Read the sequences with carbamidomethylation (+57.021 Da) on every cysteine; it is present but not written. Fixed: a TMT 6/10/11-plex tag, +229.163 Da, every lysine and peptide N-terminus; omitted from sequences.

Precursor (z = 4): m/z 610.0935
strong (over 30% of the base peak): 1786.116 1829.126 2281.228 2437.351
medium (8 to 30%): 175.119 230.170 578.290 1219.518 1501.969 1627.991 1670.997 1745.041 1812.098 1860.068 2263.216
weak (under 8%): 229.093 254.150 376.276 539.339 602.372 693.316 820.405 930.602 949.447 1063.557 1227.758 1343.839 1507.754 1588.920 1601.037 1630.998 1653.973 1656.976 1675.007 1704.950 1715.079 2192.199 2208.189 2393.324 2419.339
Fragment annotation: y1 = 175.119, y6 = 578.290, y7 = 693.316, y13 = 1507.754, b4 = 930.602, b10 = 1745.041, b11 = 1860.068, b15 = 2192.199, p = 2437.351, whole tag = 230.170
Top hit: LKTEGPSKTDDSTSGAR
Estimated probability: 90%
Modifications: only the fixed ones; Monoisotopic mass: 2436.3429 Da; Bond coverage: 5 of 16; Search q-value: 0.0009; Observed mass: 2436.345 Da; Order taken from the database: L1-E4, G5-D10, S12-G15

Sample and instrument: The sample was taken from Homo sapiens. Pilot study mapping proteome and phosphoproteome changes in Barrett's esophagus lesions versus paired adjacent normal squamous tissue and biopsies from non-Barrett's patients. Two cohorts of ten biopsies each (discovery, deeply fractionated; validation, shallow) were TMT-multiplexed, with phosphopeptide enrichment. Recorded for this sample: material: esophageal biopsy; multiplexed: Barrett's esophagus, paired adjacent normal and non-Barrett's control biopsies. Digestion: trypsin. The instrument used was Q Exactive HF-X. Charge deconvolution was applied to those fragments whose charge was readable.